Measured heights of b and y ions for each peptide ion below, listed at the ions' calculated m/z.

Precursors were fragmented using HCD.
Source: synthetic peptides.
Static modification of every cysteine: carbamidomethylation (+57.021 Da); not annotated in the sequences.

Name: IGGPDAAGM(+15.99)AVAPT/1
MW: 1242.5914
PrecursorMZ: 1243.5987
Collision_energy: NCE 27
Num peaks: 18
217.1183 3 y2
288.1554 3 y3
440.2140 3 b5
511.2511 7 b6
582.2882 17 b7
605.2963 1 y6
639.3097 5 b8
662.3178 5 y7
733.3549 3 y8
786.3451 21 b9
804.3920 3 y9
857.3822 37 b10
956.4506 74 b11
1016.4717 3 y11
1027.4877 100 b12
1073.4932 6 y12
1124.5405 3 b13
1130.5146 1 y13

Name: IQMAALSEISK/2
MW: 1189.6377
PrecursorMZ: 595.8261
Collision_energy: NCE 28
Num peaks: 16
147.1128 1 y1
234.1448 4 y2
242.1499 59 b2
347.2289 3 y3
373.1904 10 b3
444.2275 3 b4
475.2548 2 y9 2+
476.2715 2 y4
515.2646 2 b5
539.2841 6 y10 2+
563.3035 11 y5
676.3876 11 y6
747.4247 19 y7
818.4618 29 y8
949.5023 100 y9
1077.5609 5 y10

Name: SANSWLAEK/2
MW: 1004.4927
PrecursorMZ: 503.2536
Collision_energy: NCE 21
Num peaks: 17
147.1128 9 y1
159.0764 62 b2
273.1194 7 b3
276.1554 8 y2
347.1925 18 y3
360.1514 9 b4
424.2191 31 y7 2+
459.7376 6 y8 2+
460.2766 12 y4
546.2307 3 b5
646.3559 24 y5
659.3148 4 b6
730.3519 2 b7
733.3879 35 y6
847.4308 100 y7
859.3945 2 b8
918.4680 3 y8

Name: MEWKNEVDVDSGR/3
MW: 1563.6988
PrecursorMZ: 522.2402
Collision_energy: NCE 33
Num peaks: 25
175.1190 19 y1
232.1404 4 y2
261.0904 29 b2
267.1375 2 y5 2+
288.1360 4 b4 2+
319.1725 65 y3
409.6787 6 b6 2+
434.1994 70 y4
447.1697 4 b3
459.2129 1 b7 2+
516.7264 3 b8 2+
533.2678 42 y5
559.7755 17 y10 2+
575.2646 3 b4
648.2947 100 y6
652.8151 15 y11 2+
689.3076 4 b5
717.3364 6 y12 2+
747.3632 14 y7
818.3502 19 b6
876.4058 10 y8
917.4186 2 b7
990.4487 30 y9
1032.4456 8 b8
1118.5437 3 y10

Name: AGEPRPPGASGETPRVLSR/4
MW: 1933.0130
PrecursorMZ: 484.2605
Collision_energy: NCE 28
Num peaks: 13
129.0659 5 b2
258.1085 3 b3
414.7561 3 y7 2+
475.2599 2 y14 3+
507.7882 2 y9 2+
527.2936 2 y15 3+
551.3042 4 y10 2+
559.6445 100 y16 3+
586.8228 1 y11 2+
602.6588 10 y17 3+
615.3335 4 y12 2+
621.6659 33 y18 3+
712.3862 5 y14 2+

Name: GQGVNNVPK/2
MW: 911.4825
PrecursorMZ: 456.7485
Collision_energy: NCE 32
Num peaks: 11
147.1128 11 y1
186.0873 46 b2
243.1088 13 b3
244.1656 100 y2
342.1772 1 b4
343.2340 8 y3
457.2769 8 y4
571.3198 25 y5
669.3315 1 b7
670.3882 8 y6
727.4097 68 y7